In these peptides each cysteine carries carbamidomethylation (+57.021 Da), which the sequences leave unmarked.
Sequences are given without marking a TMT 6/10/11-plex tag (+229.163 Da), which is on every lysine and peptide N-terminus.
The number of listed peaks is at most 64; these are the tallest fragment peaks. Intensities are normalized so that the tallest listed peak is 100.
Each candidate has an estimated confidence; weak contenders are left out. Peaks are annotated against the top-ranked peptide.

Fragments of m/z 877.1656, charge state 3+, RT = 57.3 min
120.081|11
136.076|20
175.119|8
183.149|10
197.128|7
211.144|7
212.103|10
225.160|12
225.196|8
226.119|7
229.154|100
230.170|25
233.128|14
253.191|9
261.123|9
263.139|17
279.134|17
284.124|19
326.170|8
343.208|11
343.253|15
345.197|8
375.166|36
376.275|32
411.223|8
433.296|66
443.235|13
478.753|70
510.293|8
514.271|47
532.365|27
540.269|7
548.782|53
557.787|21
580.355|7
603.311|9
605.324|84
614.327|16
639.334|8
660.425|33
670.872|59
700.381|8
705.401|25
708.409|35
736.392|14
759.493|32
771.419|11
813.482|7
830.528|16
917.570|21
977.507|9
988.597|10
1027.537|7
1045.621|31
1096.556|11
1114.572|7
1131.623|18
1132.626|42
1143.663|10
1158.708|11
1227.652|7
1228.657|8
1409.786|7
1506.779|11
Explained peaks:
376.275 → y1+ +K
433.296 → y2+ +G
532.365 → y3+ +V
660.425 → y4+ +Q
759.493 → y5+ +V
830.528 → y6+ +A
917.570 → y7+ +S
988.597 → y8+ +A
1045.621 → y9+ +G
1158.708 → y10+ +L
345.197 → b1+ +N(deam)
700.381 → b5+
771.419 → b6+ +A
1027.537 → b9+ +NAA
1114.572 → b10+ +S
1227.652 → b11+ +L
1096.556 → b10-H2O+
230.170 → intact tag
1228.657 → b11+ M+1
Call: N(deam)GNIAANAASLIMLGASAVQVGK
Match probability: 0.98
Competing matches: -
Modifications: deamidation on N1; Molecular formula: C108[13C]8H199N29[15N]2O35S; Monoisotopic mass: 2628.4675 Da; Precursor mass error: +2.9 ppm; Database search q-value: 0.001; Neutral mass: 2628.475 Da; Residues whose order the peaks leave open: G2-A5, N7-A9, I12-M13

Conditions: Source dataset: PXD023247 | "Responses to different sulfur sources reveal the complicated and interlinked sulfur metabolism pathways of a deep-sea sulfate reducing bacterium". The biological material was derived from Oceanidesulfovibrio marinus. Sample conditions: run type: fraction series; strain: CS1; material: cells. Protease for the digest: trypsin. Which instrument and fragmentation? Q Exactive Plus and HCD.